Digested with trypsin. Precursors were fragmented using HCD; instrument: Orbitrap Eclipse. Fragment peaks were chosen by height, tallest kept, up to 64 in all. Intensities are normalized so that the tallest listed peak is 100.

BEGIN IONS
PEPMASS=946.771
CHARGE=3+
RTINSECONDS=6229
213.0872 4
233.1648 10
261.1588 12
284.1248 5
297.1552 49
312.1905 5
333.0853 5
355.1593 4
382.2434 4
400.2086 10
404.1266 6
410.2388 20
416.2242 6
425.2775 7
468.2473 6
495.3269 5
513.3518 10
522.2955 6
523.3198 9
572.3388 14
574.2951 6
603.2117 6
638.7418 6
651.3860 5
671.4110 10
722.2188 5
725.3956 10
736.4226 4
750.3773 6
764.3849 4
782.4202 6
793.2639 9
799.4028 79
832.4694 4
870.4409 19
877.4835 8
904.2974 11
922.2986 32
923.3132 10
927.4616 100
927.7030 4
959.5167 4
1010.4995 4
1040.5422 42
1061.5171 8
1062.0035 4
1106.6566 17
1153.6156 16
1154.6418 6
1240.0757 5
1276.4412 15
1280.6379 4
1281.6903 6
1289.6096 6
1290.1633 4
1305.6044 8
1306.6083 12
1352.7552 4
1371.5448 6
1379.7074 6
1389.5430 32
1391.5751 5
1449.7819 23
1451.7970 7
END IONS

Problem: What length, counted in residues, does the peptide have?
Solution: The peptide has 29 residues.

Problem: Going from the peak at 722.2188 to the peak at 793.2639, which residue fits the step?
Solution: The step is 71.0451; alanine (A) has residue mass 71.0371 and matches it.

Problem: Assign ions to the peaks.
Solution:
| m/z | ion |
|---|---|
| 416.2242 | y4 |
| 574.2951 | y6 +SA |
| 799.4028 | y8 +PQ |
| 400.2086 | y8++ |
| 870.4409 | y9 +A |
| 927.4616 | y10 +G |
| 1040.5422 | y11 +L |
| 1153.6156 | y12 +L |
| 1281.6903 | y13 +Q |
| 1449.7819 | y15 +PA |
| 725.3956 | y15++ |
| 333.0853 | b3 +DC[Carbamidomethyl]G |
| 404.1266 | b4 +A |
| 722.2188 | b7 +SC[Carbamidomethyl]A |
| 793.2639 | b8 +A |
| 922.2986 | b9 +E |
| 1276.4412 | b13 |
| 1389.5430 | b14 +L |
| 904.2974 | b9-H2O |
| 1371.5448 | b14-H2O |
| 213.0872 | PD internal |
| 284.1248 | PDA internal |
| 297.1552 | PAQ internal |
| 355.1593 | PDAA internal |
| 410.2388 | LPAQ internal |
| 468.2473 | PDAAL internal |
| 523.3198 | PAQLL internal |

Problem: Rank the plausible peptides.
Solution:
* DC[Carbamidomethyl]GASC[Carbamidomethyl]AAEPDAALPAQLLGAPQSASGPR, 99%

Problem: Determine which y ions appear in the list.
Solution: y4, y6, y8, y9, y10, y11, y12, y13 and y15.

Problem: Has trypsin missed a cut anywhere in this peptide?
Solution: Missed sites: 0.

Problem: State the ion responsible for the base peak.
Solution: The peak at m/z 927.4616 comes from y10, that is, the last 10 residues (GAPQSASGPR), charge 1+.